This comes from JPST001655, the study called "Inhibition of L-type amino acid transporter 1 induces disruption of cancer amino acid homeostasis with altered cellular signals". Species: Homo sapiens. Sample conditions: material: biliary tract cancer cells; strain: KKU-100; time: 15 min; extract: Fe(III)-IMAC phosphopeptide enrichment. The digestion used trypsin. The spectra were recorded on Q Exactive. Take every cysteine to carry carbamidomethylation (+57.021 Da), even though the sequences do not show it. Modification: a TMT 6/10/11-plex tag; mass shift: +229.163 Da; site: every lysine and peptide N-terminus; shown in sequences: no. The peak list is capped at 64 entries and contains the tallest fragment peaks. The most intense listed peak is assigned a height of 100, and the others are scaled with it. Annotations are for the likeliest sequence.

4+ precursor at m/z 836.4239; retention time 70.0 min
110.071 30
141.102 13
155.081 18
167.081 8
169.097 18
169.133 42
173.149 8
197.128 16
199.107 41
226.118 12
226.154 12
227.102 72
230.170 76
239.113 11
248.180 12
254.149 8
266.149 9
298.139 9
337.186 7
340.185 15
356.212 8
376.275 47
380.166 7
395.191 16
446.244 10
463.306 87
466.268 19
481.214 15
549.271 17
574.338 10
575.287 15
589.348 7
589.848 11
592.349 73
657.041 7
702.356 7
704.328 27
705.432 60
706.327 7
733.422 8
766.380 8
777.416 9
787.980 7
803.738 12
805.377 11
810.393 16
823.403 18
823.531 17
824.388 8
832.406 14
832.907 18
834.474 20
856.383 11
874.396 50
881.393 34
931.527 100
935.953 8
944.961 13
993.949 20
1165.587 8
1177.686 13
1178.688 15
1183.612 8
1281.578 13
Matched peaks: 110.071: imm H, 141.102: int(PA-CO), 155.081: int(GP), 169.097: int(PA), 169.133: int(PV-CO), 197.128: int(PV), 199.107: int(PE-CO), 226.118: int(PAG), 227.102: int(PE), 230.170: whole tag, 239.113: int(TH), 254.149: int(GPV), 298.139: int(APE), 340.185: int(PEL), 376.275: y1, 380.166: int(HQN), 446.244: b2, 463.306: y2, 466.268: y6²⁺, 481.214: int(THQN), 574.338: y3-H2O, 575.287: b3, 592.349: y3, 704.328: b4, 705.432: y4, 805.377: b5, 832.406: b13-H3PO4²⁺, 832.907: b13-H3PO4²⁺ iso1, 834.474: y5, 874.396: b6-H3PO4, 881.393: b13²⁺, 931.527: y6, 944.961: b16-H3PO4²⁺, 993.949: b16²⁺, 1281.578: b9
Match: SEEETS(+79.97)PLVTHQNPAGPVASAPELESK
Reliability: good
Alternatives: none
Mods: phosphorylation on S6
Mass error: +6.9 ppm
Matched intensity: 78%
Backbone bonds with an ion: 13 of 26
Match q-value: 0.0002
Protein's organism: Homo sapiens
Order not shown by the fragments: S1-E2, S6-V9, T10-N13, P14-G16, P17-A21